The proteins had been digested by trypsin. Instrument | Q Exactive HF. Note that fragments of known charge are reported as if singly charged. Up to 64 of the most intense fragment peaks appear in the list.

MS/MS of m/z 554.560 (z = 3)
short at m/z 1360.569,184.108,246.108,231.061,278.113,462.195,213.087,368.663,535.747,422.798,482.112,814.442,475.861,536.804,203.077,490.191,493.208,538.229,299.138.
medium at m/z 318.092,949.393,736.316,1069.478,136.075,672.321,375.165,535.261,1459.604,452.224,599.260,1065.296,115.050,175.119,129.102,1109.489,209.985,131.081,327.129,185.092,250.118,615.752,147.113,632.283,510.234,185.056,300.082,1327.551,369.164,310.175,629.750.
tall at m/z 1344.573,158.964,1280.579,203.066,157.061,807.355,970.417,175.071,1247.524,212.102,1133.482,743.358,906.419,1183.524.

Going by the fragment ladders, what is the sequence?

Given a precursor m/z of 554.560 and a charge of 3+, the neutral mass equals 1660.658 Da.

y series, read from the C-terminus, starting from water plus a proton (19.018):
y1 175.119: +156.101 = R
y3 452.224: +277.105 = a gap (could be N + Y, in either order)
y4 599.260: +147.036 = M(+15.99)
y5 736.316: +137.056 = H
y6 807.355: +71.039 = A
y7 970.417: +163.062 = Y
y8 1133.482: +163.065 = Y
y9 1247.524: +114.042 = N
y10 1344.573: +97.049 = P
y11 1459.604: +115.031 = D
Gap from the last y ion to MH+: 202.06 = a gap (could be A + M, or D + S, in either order)

Beginning at a proton (1.007), read the b ions from the N-terminus:
b2 203.066: +202.059 = a gap (could be A + M, or D + S, in either order)
b3 318.092: +115.026 = D

Reading, N- to C-terminus: [202.059 Da]DPNYYAHM[Oxidation][277.105 Da]R (unresolved stretches are given as masses).

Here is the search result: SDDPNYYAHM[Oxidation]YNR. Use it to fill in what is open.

- SD: calculated 202.059, observed 202.059
- YN: calculated 277.106, observed 277.105
The peptide's calculated mass is 1660.658 Da.

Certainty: very high, 99%
Ion assignments:
136.075  imm(Y)
175.071  a2
175.119  y1
184.108  int(PN-CO)
185.056  b2-H2O
185.092  int(DP-CO)
203.066  b2
212.102  int(PN)
213.087  int(DP)
231.061  int(DD)
250.118  int(NY-CO)
278.113  int(NY)
300.082  b3-H2O
318.092  b3
327.129  int(DPN)
368.663  y5^2
375.165  int(PNY)
452.224  y3
490.191  int(DPNY)
535.261  y4-CH4SO
538.229  int(PNYY)
599.260  y4
615.752  y9-NH3^2
672.321  y5-CH4SO
736.316  y5
743.358  y6-CH4SO
807.355  y6
906.419  y7-CH4SO
970.417  y7
1069.478  y8-CH4SO
1133.482  y8
1183.524  y9-CH4SO
1247.524  y9
1280.579  y10-CH4SO
1327.551  y10-NH3
1344.573  y10
1459.604  y11